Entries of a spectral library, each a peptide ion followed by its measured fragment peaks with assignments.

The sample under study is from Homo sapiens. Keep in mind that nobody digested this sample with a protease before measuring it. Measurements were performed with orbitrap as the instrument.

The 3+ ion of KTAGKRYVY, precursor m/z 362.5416
81.034:6.8
83.691:3.4
83.700:8.9
84.045:2.8
84.081:100.0 immonium K-NH3
85.065:4.4
86.097:15.5
88.076:4.7
100.113:6.8
109.029:4.4
123.044:2.8
127.039:3.1
129.102:19.3
130.050:2.6
130.755:2.9
130.768:4.4
130.782:6.3
130.793:5.3
136.076:28.3 immonium Y
141.018:3.8
145.097:13.2
149.023:4.5
165.055:19.7
182.081:28.0 y1
216.008:8.1
263.045:8.2
285.816:2.8
313.192:2.6 b6-NH3^2+
318.792:9.4
324.203:3.3
325.520:2.4
336.803:10.9
341.864:2.9
344.206:3.6
344.229:2.9
345.176:7.3
347.206:2.9
369.250:2.4
379.719:6.6
388.725:2.5
393.220:4.1 y6^2+
393.721:4.5
523.125:3.5
600.312:2.8 y4
604.357:9.5
629.361:4.6
647.396:3.4
675.392:7.1
748.447:25.5
776.442:13.9
785.430:21.0 y6
787.429:2.5
794.454:2.4
810.463:3.3
856.466:17.8 y7
859.518:42.9
876.542:9.9
887.511:7.7 b8-NH3
911.507:12.7
957.515:64.1 y8
967.498:8.8
1022.574:11.2
1068.581:33.0
1087.628:8.1
Confidence: almost certain

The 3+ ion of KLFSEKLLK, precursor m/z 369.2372
120.081:86.6 immonium F
123.042:7.9
123.081:12.7
129.103:100.0 y1-H2O
130.087:23.7 y1-NH3
136.076:25.5
139.076:9.9
146.061:7.6
147.113:26.5 y1
153.055:6.9
169.087:10.7
169.134:7.8
181.085:13.3
183.064:12.3
185.082:13.6
195.101:8.6
197.080:6.0
197.166:17.1
199.181:6.7
207.102:9.7
209.079:18.5
211.096:6.7
223.095:10.1
225.113:11.5
225.161:8.6 b2-NH3
233.166:16.8
237.111:9.6
251.127:9.3
260.198:12.0 y2
281.100:7.9
281.138:8.7
295.153:8.2
299.062:6.7
304.178:8.2
305.139:6.4
307.154:6.0
309.134:8.0
309.169:7.0
311.184:6.2
321.204:6.9
323.150:5.9
327.079:29.8
331.166:7.7
333.134:14.7
333.168:5.4
348.191:5.7 internal LFS
351.144:17.5
351.180:10.5
373.282:12.7 y3
440.252:9.9
458.262:14.6 internal SEKL
479.262:8.1
501.377:8.0 y4
571.347:7.5
587.319:7.9 b5-H2O
605.332:14.1 b5
630.419:6.0 y5
633.387:5.5
661.380:11.1
717.454:27.7 y6
718.416:6.9
758.431:7.7
829.497:7.5
864.524:25.0 y7
Confidence: almost certain

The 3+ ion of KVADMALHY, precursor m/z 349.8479
120.081:14.4
125.060:3.3
127.124:3.5
129.103:87.2
136.076:51.8 immonium Y
138.067:8.4
147.045:5.5
155.118:11.8
156.077:11.9
157.134:4.3
166.062:22.0
169.087:2.9
171.113:3.1
178.135:5.2
182.081:4.7 y1
183.150:16.1
199.108:10.9 b4-NH3^2+
200.177:7.8 a2
206.088:5.2
210.161:9.2 b2-H2O
211.145:4.9 b2-NH3
215.122:3.7
215.140:4.2
223.156:15.2
228.172:7.3 b2
230.151:4.2
234.125:20.4
245.154:5.9
251.151:59.1
262.150:14.0
269.162:6.4
273.135:9.1
277.167:3.1
278.198:2.7
281.198:4.7 b3-H2O
282.182:5.2 b3-NH3
286.141:4.0 internal VAD
290.139:3.2
299.208:9.6 b3
301.131:22.0 y2-H2O
304.178:15.6
315.204:3.3
319.141:100.0 y2
322.188:33.1 internal ALH
329.102:4.7
332.154:4.3
340.199:3.1
342.252:2.7
368.230:8.9
386.241:9.2 a4
396.226:6.0 b4-H2O
397.212:10.0 b4-NH3
409.161:6.1
414.236:69.6 b4
432.226:25.9 y3
439.268:33.9
457.280:17.0
468.226:4.0
469.279:4.6
503.263:23.3 y4
517.282:5.0 a5
545.277:7.1 b5
582.273:4.5
1047.140:5.1
Confidence: almost certain

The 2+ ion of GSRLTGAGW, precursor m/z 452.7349
72.081:43.0
74.061:9.9 immonium T
74.097:11.0
83.718:5.1
86.097:100.0 immonium L/I
87.045:6.5
88.076:38.4
89.060:22.7
90.092:5.2
100.112:40.3
110.072:30.1
120.081:16.9
123.080:6.0
129.102:19.1
130.801:6.2
132.102:8.6
136.076:18.7
139.124:20.1
143.118:26.4
159.092:29.4 immonium W
166.086:6.7
167.082:9.0
167.155:16.7
171.113:10.8
173.128:4.9
177.112:4.2
182.081:6.6
187.107:4.8
188.071:61.6
195.123:3.6
201.123:10.6
203.103:8.2
205.097:37.9 y1
216.113:6.2
219.133:9.6
235.165:8.5
239.114:5.7
244.108:7.0 y2-H2O
259.122:12.0
262.118:38.8 y2
265.164:16.3
322.249:4.1
338.127:5.3
371.186:4.1
373.166:4.5
429.732:3.7
435.333:21.7
515.294:3.7 b5
556.199:5.4
572.315:5.5 b6
615.357:21.4 a7
643.352:29.9 b7
665.265:48.5
672.378:10.6 a8
675.246:7.5
693.258:81.2
693.319:8.1
700.371:38.2 b8
778.346:8.1
806.340:11.5
832.475:4.4
886.448:11.2
904.460:20.8 prec
1150.719:5.2
Confidence: almost certain